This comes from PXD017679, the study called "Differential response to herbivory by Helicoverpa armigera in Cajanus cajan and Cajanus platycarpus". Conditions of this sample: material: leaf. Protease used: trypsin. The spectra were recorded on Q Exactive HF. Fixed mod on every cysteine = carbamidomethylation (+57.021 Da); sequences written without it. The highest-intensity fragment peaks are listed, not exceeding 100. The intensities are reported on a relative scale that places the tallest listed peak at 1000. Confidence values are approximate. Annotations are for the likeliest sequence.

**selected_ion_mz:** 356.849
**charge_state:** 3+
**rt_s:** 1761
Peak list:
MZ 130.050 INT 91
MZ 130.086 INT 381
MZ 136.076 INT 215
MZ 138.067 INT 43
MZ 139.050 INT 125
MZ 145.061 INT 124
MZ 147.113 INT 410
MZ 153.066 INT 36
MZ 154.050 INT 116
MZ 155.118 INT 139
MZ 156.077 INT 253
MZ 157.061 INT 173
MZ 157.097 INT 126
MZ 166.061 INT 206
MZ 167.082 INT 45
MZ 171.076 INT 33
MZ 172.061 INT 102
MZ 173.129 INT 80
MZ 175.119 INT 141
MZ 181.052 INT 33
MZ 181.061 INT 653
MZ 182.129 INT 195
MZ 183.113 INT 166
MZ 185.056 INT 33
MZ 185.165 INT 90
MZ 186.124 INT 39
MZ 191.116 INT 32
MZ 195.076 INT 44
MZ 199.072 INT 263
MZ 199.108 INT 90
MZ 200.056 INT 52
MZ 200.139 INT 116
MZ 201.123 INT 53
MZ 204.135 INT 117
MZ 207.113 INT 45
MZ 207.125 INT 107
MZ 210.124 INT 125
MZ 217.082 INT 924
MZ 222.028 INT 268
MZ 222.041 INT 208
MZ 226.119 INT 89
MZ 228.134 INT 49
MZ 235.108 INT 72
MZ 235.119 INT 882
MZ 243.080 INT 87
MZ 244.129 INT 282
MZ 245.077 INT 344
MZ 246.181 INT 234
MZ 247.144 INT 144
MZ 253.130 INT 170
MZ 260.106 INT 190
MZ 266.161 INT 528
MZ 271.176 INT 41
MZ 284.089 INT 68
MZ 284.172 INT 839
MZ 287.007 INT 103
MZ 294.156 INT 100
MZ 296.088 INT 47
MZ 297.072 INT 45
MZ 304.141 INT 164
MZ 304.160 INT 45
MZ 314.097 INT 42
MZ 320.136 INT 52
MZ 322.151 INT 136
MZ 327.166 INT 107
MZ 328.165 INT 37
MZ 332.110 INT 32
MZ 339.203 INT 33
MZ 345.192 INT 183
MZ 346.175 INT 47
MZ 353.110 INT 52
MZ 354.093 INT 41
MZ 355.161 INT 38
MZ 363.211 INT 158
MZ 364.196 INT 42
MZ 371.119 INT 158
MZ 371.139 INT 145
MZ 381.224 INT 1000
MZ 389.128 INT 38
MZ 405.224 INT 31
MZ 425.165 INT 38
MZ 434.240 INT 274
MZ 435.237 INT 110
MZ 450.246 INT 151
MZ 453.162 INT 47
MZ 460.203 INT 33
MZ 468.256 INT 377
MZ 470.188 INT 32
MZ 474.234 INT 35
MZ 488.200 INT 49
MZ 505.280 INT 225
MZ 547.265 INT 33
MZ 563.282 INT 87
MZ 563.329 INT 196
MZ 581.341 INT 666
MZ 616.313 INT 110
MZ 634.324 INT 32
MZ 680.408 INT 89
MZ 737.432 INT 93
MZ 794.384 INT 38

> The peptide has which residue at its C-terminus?
Lysine [K].

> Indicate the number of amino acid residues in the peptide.
Number of residues: 10.

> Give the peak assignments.
381.224 = y3 | 217.082 = a2 | 284.172 = y2 | 581.341 = y5 | 266.161 = y2-H2O | 147.113 = y1 | 130.086 = y1-NH3 | 468.256 = y4 | 245.077 = b2 | 244.129 = int. SGV | 563.329 = y5-H2O | 304.141 = int. SPH-H2O | 371.119 = b4-H2O | 450.246 = y4-H2O | 322.151 = int. SPH | 435.237 = int. LSPH | 737.432 = y7 | 226.119 = y4-NH3^2 | 680.408 = y6 | 488.200 = b5 | 314.097 = b3-H2O | 364.196 = y3-NH3 | 389.128 = b4 | 460.203 = a5 | 191.116 = y3^2 | 332.110 = b3 | 470.188 = b5-H2O

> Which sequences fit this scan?
DESGVLSPHK
P(correct): 99%

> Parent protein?
Cinnamyl alcohol dehydrogenase 1 (KK1_017659, A0A151T7W0), residues 17 to 26.

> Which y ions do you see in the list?
y1, y2, y3, y4, y5, y6 and y7.